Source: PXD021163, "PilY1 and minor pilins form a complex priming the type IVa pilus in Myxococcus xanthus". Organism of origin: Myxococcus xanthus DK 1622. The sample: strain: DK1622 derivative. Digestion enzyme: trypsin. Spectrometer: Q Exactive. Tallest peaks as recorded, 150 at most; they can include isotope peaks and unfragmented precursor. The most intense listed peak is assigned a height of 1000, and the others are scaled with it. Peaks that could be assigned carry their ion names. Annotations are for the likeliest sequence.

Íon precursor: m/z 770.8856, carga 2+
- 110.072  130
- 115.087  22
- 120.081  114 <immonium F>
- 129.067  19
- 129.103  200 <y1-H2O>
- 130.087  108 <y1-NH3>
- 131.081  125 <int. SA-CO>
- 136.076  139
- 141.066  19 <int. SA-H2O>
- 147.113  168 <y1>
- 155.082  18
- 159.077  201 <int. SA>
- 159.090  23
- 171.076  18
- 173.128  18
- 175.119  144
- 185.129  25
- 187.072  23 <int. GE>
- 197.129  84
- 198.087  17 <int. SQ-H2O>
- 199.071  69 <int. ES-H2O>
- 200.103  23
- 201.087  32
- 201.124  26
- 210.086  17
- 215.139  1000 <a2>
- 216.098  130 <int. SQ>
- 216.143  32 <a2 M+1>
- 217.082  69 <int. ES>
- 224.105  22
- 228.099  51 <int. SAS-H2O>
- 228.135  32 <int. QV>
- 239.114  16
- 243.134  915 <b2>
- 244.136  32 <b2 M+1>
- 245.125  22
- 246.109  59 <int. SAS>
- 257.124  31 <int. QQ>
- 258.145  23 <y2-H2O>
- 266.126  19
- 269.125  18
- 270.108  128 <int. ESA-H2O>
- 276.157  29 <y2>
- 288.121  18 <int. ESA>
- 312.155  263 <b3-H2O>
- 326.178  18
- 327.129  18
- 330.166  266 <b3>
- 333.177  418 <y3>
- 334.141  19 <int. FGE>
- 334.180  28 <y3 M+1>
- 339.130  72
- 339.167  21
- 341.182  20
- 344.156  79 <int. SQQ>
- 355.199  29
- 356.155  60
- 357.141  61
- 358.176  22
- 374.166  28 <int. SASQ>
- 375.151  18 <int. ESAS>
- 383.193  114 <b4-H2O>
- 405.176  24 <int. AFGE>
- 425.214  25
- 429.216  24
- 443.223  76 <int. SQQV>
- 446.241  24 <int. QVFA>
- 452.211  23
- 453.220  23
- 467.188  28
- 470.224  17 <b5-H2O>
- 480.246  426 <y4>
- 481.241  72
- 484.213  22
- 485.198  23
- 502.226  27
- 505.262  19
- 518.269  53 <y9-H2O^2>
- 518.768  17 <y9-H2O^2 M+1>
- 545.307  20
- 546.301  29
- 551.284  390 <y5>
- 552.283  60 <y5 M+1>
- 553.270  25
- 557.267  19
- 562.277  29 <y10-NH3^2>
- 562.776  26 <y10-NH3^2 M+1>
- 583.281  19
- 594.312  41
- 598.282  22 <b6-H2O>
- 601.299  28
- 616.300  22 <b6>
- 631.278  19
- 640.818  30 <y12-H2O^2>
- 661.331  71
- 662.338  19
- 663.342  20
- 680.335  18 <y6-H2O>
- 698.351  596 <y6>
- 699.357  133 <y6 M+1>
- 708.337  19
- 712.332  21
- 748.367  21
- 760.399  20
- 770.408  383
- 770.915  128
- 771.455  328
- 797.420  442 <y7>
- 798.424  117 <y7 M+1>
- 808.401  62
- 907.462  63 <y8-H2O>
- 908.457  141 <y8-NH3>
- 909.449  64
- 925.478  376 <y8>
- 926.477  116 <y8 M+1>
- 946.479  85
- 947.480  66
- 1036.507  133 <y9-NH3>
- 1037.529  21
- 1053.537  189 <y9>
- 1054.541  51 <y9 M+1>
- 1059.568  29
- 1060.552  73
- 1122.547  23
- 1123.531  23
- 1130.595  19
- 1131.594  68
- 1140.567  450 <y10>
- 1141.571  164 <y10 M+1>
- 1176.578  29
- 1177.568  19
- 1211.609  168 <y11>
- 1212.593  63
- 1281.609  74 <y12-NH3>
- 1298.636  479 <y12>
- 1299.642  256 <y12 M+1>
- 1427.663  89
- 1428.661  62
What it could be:
- IESASQQVFAFGEK (confidence 99%)
PTMs: none
Precursor mass error: -0.2 ppm
Cleavages seen: 12 of 13
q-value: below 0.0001